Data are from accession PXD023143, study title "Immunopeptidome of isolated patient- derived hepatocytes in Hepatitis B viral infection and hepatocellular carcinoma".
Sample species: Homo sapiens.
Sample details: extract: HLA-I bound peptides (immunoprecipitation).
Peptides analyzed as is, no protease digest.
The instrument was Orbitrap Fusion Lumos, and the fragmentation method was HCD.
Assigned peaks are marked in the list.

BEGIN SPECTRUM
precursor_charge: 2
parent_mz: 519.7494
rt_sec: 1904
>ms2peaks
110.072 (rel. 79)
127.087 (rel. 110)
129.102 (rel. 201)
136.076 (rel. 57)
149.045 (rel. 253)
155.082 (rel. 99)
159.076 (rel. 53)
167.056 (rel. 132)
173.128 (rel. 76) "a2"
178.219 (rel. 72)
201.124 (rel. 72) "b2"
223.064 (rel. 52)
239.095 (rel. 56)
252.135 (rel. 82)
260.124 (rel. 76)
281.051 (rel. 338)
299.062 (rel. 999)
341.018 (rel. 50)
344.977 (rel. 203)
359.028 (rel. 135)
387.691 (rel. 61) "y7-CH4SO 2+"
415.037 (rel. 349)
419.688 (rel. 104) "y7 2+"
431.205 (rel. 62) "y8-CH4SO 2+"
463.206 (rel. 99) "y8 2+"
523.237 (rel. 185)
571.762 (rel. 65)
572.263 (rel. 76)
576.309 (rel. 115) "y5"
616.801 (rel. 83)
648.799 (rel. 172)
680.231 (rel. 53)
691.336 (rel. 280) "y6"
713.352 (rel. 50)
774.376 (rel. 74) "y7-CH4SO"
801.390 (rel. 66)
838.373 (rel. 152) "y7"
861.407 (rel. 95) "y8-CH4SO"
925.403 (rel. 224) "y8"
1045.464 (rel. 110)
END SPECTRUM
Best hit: LSM[+15.9949]DNSRSL (almost certain, 99%)
Formula: C40H71N13O17S
Error: +3.0 ppm
Explained intensity: 25%
Cleavages seen: 4 of 8
Observed mass: 1037.484 Da